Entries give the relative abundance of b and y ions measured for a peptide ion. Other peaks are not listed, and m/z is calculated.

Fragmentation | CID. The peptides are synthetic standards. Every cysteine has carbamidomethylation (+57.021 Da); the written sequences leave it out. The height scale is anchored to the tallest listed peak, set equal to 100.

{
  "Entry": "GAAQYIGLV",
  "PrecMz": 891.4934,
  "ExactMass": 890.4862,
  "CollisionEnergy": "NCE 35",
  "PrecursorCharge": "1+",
  "peak_list": {"774.414": [100, "b8"], "604.309": [52, "b6"], "661.330": [19, "b7"], "491.225": [12, "b5"], "564.339": [9, "y5"], "692.398": [4, "y6"], "763.435": [2, "y7"], "401.276": [2, "y4"], "328.162": [2, "b4"], "288.192": [1, "y3"]}
}

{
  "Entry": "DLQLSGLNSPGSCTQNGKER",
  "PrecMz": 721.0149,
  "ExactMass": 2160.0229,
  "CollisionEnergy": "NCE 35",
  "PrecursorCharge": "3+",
  "peak_list": {"846.392": [100, "y16^2"], "802.876": [77, "y15^2"], "902.934": [71, "y17^2"], "660.802": [26, "y12^2"], "557.293": [19, "b5"], "617.286": [18, "y11^2"], "357.177": [17, "b3"], "774.365": [15, "y14^2"], "470.261": [14, "b4"], "966.963": [13, "y18^2"], "614.314": [8, "b6"], "540.249": [7, "y9^2"], "841.441": [6, "b8"], "928.473": [5, "b9"], "603.321": [4, "y5"], "229.118": [4, "b2"], "727.398": [3, "b7"], "929.442": [2, "b18^2"], "731.379": [2, "y6"], "1025.526": [2, "b10"], "832.427": [2, "y7"], "366.193": [2, "y6^2"], "1136.511": [2, "y10"], "992.458": [2, "y8"], "304.162": [1, "y2"], "432.257": [1, "y3"], "1023.505": [1, "y19^2"], "1233.564": [1, "y11"], "489.278": [1, "y4"], "1169.580": [1, "b12"], "302.164": [1, "y5^2"], "1082.548": [1, "b11"], "1079.490": [1, "y9"], "245.143": [1, "y4^2"], "1430.658": [1, "b14"]}
}

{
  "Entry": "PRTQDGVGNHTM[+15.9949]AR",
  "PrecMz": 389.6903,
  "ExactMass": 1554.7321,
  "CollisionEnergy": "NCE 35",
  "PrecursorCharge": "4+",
  "peak_list": {"401.685": [100, "y7^2"], "354.841": [45, "b10^3"], "355.209": [45, "b3"], "299.651": [42, "b5^2"], "479.730": [41, "y9^2"], "537.243": [21, "y10^2"], "655.316": [20, "b6"], "393.191": [19, "y3"], "328.162": [18, "b6^2"], "451.219": [16, "y8^2"], "463.228": [15, "b9^2"], "254.161": [13, "b2"], "377.696": [13, "b7^2"], "494.239": [12, "y4"], "483.267": [9, "b4"], "486.900": [8, "y13^3"], "434.867": [8, "y12^3"], "242.137": [8, "b4^2"], "316.153": [7, "y5^2"], "598.294": [5, "b5"], "373.174": [5, "y6^2"], "301.148": [5, "y8^3"], "247.623": [4, "y4^2"], "320.156": [3, "y9^3"], "531.757": [3, "b10^2"], "268.126": [3, "y7^3"], "246.156": [2, "y2"], "175.119": [2, "y1"], "461.214": [1, "b13^3"], "178.108": [1, "b3^2"], "582.281": [1, "b11^2"], "127.584": [1, "b2^2"], "631.298": [1, "y5"], "925.449": [1, "b9"], "437.535": [1, "b12^3"], "651.796": [1, "y12^2"], "388.523": [1, "b11^3"], "754.384": [1, "b7"], "811.406": [1, "b8"]}
}

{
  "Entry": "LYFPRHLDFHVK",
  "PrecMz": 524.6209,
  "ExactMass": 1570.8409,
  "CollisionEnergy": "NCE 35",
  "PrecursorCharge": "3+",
  "peak_list": {"648.354": [100, "y10^2"], "574.820": [32, "y9^2"], "729.886": [24, "y11^2"], "277.155": [12, "b2"], "713.375": [7, "b11^2"], "663.841": [6, "b10^2"], "530.309": [5, "y4"], "379.713": [3, "y6^2"], "645.336": [3, "y5"], "424.223": [2, "b3"], "407.722": [2, "b6^2"], "814.436": [2, "b6"], "464.264": [1, "b7^2"], "758.420": [1, "y6"], "246.181": [1, "y2"], "448.243": [1, "y7^2"], "383.240": [1, "y3"], "1042.547": [1, "b8"], "677.377": [1, "b5"], "895.478": [1, "y7"], "265.658": [1, "y4^2"], "595.311": [1, "b9^2"], "1189.615": [1, "b9"], "339.192": [1, "b5^2"], "1051.580": [1, "y8"], "1148.632": [1, "y9"]}
}

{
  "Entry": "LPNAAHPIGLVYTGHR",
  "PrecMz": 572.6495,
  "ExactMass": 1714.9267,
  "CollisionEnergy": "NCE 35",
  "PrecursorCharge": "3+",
  "peak_list": {"633.310": [100, "y5"], "542.319": [59, "b11^2"], "556.814": [50, "y10^2"], "470.247": [44, "y4"], "902.484": [41, "y8"], "604.320": [37, "b6"], "492.785": [35, "b10^2"], "369.199": [35, "y3"], "732.379": [35, "y6"], "625.344": [28, "y11^2"], "317.159": [26, "y5^2"], "436.243": [25, "b9^2"], "660.862": [18, "y12^2"], "984.562": [16, "b10"], "696.381": [15, "y13^2"], "1083.631": [13, "b11"], "674.375": [12, "b13^2"], "623.851": [12, "b12^2"], "366.693": [12, "y6^2"], "407.732": [12, "b8^2"], "451.746": [11, "y8^2"], "351.190": [10, "b7^2"], "701.373": [9, "b7"], "467.261": [9, "b5"], "396.224": [8, "b4"], "211.144": [8, "b2"], "871.478": [7, "b9"], "845.463": [7, "y7"], "1112.621": [7, "y10"], "814.457": [5, "b8"], "312.178": [5, "y2"], "702.885": [5, "b14^2"], "423.235": [5, "y7^2"], "175.119": [5, "y1"], "325.187": [4, "b3"], "508.288": [3, "y9^2"], "1015.568": [3, "y9"], "185.103": [1, "y3^2"], "302.664": [1, "b6^2"], "1246.694": [1, "b12"], "1404.763": [1, "b14"], "1249.680": [1, "y11"], "1347.742": [1, "b13"]}
}

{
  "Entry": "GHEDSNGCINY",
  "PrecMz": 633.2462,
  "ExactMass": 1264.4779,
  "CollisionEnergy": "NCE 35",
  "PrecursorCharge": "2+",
  "peak_list": {"970.368": [100, "b9"], "542.709": [43, "b10^2"], "857.284": [40, "b8"], "296.124": [33, "y2"], "604.735": [22, "y10^2"], "1084.411": [19, "b10"], "526.189": [18, "b5"], "409.208": [12, "y3"], "697.254": [9, "b7"], "485.688": [7, "b9^2"], "569.239": [6, "y4"], "640.232": [5, "b6"], "439.157": [5, "b4"], "740.303": [5, "y6"], "827.335": [3, "y7"], "182.081": [3, "y1"], "429.146": [2, "b8^2"], "942.362": [2, "y8"], "324.130": [1, "b3"], "349.130": [1, "b7^2"], "1071.405": [1, "y9"], "195.088": [1, "b2"], "626.260": [1, "y5"], "1208.464": [1, "y10"]}
}

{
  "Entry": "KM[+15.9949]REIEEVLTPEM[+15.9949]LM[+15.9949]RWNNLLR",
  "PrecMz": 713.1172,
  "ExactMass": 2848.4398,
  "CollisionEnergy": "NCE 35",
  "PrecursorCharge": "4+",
  "peak_list": {"802.905": [100, "y12^2"], "803.408": [100, "b6"], "866.436": [93, "b14^2"], "853.429": [64, "y13^2"], "909.971": [48, "y14^2"], "623.329": [30, "b10^2"], "516.263": [25, "b8^2"], "854.755": [25, "b20^3"], "907.789": [18, "y21^3"], "572.805": [16, "b9^2"], "569.289": [12, "y13^3"], "671.855": [11, "b11^2"], "466.729": [10, "b7^2"], "959.505": [8, "y15^2"], "1031.519": [6, "b8"], "515.330": [6, "y4"], "674.365": [6, "b5"], "402.208": [5, "b6^2"], "892.450": [5, "b21^3"], "1024.027": [5, "y16^2"], "606.983": [5, "y14^3"], "486.280": [5, "y7^2"], "858.777": [5, "y20^3"], "779.046": [4, "b18^3"], "815.452": [4, "y6"], "932.451": [4, "b7"], "616.340": [4, "y9^2"], "629.373": [4, "y5"], "806.743": [4, "y19^3"], "741.032": [4, "b17^3"], "754.379": [3, "y11^2"], "1144.603": [3, "b9"], "561.281": [3, "b4"], "939.954": [2, "b15^2"], "491.254": [2, "b12^3"], "288.203": [2, "y2"], "503.255": [2, "y11^3"], "535.606": [2, "y12^3"], "1245.651": [2, "b10"], "401.287": [1, "y3"], "411.229": [1, "y9^3"], "460.241": [1, "y10^3"], "373.534": [1, "y8^3"], "726.034": [1, "y17^3"], "432.239": [1, "b3"], "971.553": [1, "y7"], "415.888": [1, "b10^3"], "337.686": [1, "b5^2"], "311.488": [1, "b7^3"], "1088.548": [1, "y17^2"], "448.239": [1, "b11^3"], "408.230": [1, "y6^2"], "315.190": [1, "y5^2"], "281.144": [1, "b4^2"], "258.169": [1, "y4^2"], "1168.066": [1, "b18^2"], "1111.044": [1, "b17^2"], "1118.589": [1, "y8"], "382.206": [1, "b9^3"], "1231.673": [1, "y9"], "225.460": [1, "b5^3"], "276.138": [1, "b2"], "344.511": [1, "b8^3"], "268.474": [1, "b6^3"], "1209.611": [1, "y19^2"], "201.147": [1, "y3^2"], "1225.087": [1, "b19^2"], "1281.629": [1, "b20^2"], "1287.662": [1, "y20^2"], "1342.703": [1, "b11"], "1918.004": [1, "y15"], "1471.746": [1, "b12"]}
}

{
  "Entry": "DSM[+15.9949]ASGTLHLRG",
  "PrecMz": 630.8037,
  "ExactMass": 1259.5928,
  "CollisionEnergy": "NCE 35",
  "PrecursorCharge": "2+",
  "peak_list": {"840.469": [100, "y8"], "753.437": [90, "y7"], "573.290": [84, "y11^2"], "482.283": [78, "y4"], "593.288": [73, "b11^2"], "529.774": [56, "y10^2"], "911.506": [54, "y9"], "595.367": [45, "y5"], "345.224": [34, "y3"], "350.102": [27, "b3"], "696.415": [24, "y6"], "916.383": [24, "b9"], "421.139": [20, "b4"], "1029.467": [17, "b10"], "232.140": [15, "y2"], "508.171": [13, "b5"], "456.257": [12, "y9^2"], "565.192": [8, "b6"], "779.324": [7, "b8"], "515.237": [7, "b10^2"], "666.240": [6, "b7"], "1058.541": [3, "y10"], "203.066": [1, "b2"], "377.222": [1, "y7^2"]}
}

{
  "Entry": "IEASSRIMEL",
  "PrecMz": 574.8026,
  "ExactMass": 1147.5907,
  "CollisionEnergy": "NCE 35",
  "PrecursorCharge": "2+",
  "peak_list": {"509.255": [100, "b9^2"], "906.471": [60, "y8"], "243.134": [53, "b2"], "888.461": [42, "b8"], "757.420": [19, "b7"], "444.734": [19, "b8^2"], "261.145": [15, "y2"], "835.434": [14, "y7"], "392.185": [10, "y3"], "453.739": [10, "y8^2"], "1017.503": [9, "b9"], "644.336": [9, "b6"], "314.171": [7, "b3"], "505.269": [6, "y4"], "748.402": [6, "y6"], "1035.514": [3, "y9"], "401.203": [3, "b4"], "661.370": [3, "y5"], "488.235": [3, "b5"], "379.214": [1, "b7^2"], "331.189": [1, "y5^2"], "418.221": [1, "y7^2"]}
}

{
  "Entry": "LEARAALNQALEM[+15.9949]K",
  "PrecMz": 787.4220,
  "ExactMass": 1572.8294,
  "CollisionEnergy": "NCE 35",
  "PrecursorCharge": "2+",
  "peak_list": {"666.359": [100, "y12^2"], "1280.696": [45, "b12"], "1151.653": [28, "b11"], "1038.569": [27, "b10"], "725.430": [17, "b7"], "967.532": [13, "b9"], "294.148": [10, "y2"], "839.473": [10, "b8"], "519.788": [7, "b10^2"], "536.275": [7, "y4"], "612.346": [6, "b6"], "849.413": [6, "y7"], "607.312": [5, "y5"], "470.272": [4, "b4"], "1427.731": [4, "b13"], "1104.572": [4, "y10"], "962.498": [4, "y8"], "576.330": [4, "b11^2"], "640.852": [4, "b12^2"], "484.270": [3, "b9^2"], "714.369": [3, "b13^2"], "423.191": [3, "y3"], "541.309": [3, "b5"], "735.371": [3, "y6"], "730.880": [2, "y13^2"], "1033.535": [2, "y9"], "630.840": [2, "y11^2"], "314.171": [2, "b3"], "243.134": [1, "b2"], "517.271": [1, "y9^2"], "425.210": [1, "y7^2"], "552.790": [1, "y10^2"], "1331.710": [1, "y12"], "420.240": [1, "b8^2"], "481.752": [1, "y8^2"], "363.219": [1, "b7^2"]}
}